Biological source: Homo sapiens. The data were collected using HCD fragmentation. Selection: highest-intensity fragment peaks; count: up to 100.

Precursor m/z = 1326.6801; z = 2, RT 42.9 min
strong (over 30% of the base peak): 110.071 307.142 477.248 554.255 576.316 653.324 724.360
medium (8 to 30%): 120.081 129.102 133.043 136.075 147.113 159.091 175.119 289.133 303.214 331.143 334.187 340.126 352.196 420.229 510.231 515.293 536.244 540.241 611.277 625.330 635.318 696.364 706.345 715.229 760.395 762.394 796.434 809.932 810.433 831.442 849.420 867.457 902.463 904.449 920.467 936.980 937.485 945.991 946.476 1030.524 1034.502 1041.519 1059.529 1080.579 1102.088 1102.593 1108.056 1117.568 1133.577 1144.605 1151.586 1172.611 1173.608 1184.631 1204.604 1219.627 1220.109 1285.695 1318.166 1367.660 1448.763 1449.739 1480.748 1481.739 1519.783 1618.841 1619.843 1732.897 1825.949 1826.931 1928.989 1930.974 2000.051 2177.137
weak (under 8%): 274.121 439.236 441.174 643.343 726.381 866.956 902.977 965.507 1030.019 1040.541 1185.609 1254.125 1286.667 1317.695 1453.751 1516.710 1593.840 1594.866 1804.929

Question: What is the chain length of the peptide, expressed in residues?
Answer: Residue count: 24.

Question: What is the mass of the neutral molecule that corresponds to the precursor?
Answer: 2651.346 Da = 2 × (m/z − 1.00728).

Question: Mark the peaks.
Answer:
imm H 110.071
y1-H2O 129.102
imm C(cam) 133.043
imm Y 136.075
y1 147.113
imm W 159.091
int(LC[+57.0215]) 274.121
y2-H2O 289.133
y2 307.142
int(GLC[+57.0215]) 331.143
b3-H2O 334.187
int(HSD) 340.126
b3 352.196
y3 420.229
b4 439.236
int(THSD) 441.174
y4 477.248
b5-H2O 536.244
b5 554.255
y5 576.316
a6 625.330
b6-H2O 635.318
b12(2+) 643.343
b6 653.324
a7 696.364
b7-H2O 706.345
b7 724.360
b14(2+) 760.395
y6 762.394
b15(2+) 809.932
b15(2+) iso1 810.433
y7 849.420
b16(2+) 866.956
b17(2+) 902.463
b9-H2O 904.449
y8 920.467
b18-H2O(2+) 936.980
b18-NH3(2+) 937.485
b18(2+) 945.991
b19-H2O(2+) 1030.019
b19-NH3(2+) 1030.524
y9 1034.502
b10-H2O 1041.519
b10 1059.529
b21-H2O(2+) 1108.056
y10 1133.577
a11 1144.605
b11 1172.611
b22(2+) 1173.608
y11 1204.604
y22(2+) 1219.627
b12 1285.695
prec-H2O(2+) 1317.695
prec-NH3(2+) 1318.166
y12 1367.660
b13 1448.763
y13 1480.748
y13 iso1 1481.739
b14 1519.783
y14 1593.840
b15 1618.841
b15 iso1 1619.843
b16 1732.897
y17 1928.989
y18 2000.051

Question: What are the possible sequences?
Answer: ITHSDVAPTHILYAVNASWVGLC[+57.0215]K (confident)